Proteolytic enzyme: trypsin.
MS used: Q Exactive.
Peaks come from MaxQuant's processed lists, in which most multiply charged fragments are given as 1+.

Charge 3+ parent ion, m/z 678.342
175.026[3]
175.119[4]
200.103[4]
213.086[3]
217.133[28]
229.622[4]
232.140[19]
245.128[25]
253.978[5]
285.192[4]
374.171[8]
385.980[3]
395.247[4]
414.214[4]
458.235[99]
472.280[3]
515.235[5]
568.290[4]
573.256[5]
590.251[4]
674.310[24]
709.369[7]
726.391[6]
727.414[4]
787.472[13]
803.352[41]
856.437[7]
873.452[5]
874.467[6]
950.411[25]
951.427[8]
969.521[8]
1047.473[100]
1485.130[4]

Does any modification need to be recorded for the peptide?
No, there is none to report.

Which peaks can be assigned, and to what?
y1 +R at 175.119, y2 +G at 232.140, y4 +PE at 458.235, y4++ at 229.622, y5 +D at 573.256, y6 +T at 674.310, y7 +E at 803.352, y9 +PF at 1047.473, b3 +AAG at 200.103, b7 at 726.391, y9-H2O++ at 515.235, b7-NH3 at 709.369, b8-NH3 at 856.437, b9-NH3 at 969.521, DP internal at 213.086, PF-CO internal at 217.133, PF internal at 245.128, PFE internal at 374.171, LWN internal at 414.214

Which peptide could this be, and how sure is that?
AAGLWNLFIPFETDPEGR [99%]